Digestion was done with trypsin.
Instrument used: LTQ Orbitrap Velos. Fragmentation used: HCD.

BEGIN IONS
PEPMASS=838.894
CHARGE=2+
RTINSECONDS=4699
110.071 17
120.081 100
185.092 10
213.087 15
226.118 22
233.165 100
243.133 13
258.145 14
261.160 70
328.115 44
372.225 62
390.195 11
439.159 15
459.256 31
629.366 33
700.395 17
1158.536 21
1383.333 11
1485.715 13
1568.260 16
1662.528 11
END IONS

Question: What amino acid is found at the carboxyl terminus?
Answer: Lysine, symbol K.

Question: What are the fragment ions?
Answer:
233.17  a2
120.08  immonium F
261.16  b2
372.23  y3
328.12  int PDD
629.37  y6
459.26  y4
226.12  int PQ
1158.54  y11
700.40  y7
213.09  int PD
258.15  y2-NH3
243.13  int LE
390.20  b3
185.09  int SP

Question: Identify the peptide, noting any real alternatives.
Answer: {"FLEEPDDMAGLSPQK": "99%"}

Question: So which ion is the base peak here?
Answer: m/z 233.165: a2, the first 2 residues (FL), charge 1+, minus CO.

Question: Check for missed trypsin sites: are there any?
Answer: The peptide contains none.

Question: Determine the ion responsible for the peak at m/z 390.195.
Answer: Peak at m/z 390.195, assigned b3: the first 3 residues (FLE), charge 1+.

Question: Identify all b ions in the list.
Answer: b2 and b3.